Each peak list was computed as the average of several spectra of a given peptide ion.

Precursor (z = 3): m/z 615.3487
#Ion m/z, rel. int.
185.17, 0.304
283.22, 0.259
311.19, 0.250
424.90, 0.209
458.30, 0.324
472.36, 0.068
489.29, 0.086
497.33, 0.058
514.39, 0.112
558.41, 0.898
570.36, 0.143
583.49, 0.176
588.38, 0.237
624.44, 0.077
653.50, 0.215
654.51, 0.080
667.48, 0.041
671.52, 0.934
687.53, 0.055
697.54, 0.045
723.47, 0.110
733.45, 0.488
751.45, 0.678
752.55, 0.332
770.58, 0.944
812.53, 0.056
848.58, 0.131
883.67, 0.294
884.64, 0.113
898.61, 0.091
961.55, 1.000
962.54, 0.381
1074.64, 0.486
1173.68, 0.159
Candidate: VYTHSYPLIVLTPGGVK (0.90)
Modified residues: none
Fragment annotation: 424.90 b(7)++, 472.36 b(8)-H2O++, 558.41 y(6), 570.36 b(5)-H2O, 588.38 b(5), 653.50 y(7)-H2O, 671.52 y(7), 723.47 a(6), 733.45 b(6)-H2O, 751.45 b(6), 752.55 b(6) 13C, 770.58 y(8), 848.58 b(7), 883.67 y(9), 884.64 y(9) 13C, 961.55 b(8), 962.54 b(8) 13C, 1074.64 b(9), 1173.68 b(10)

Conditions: Taxonomy: Zea mays. Dissociation method: HCD. Fragment m/z values are accurate only to about 0.5.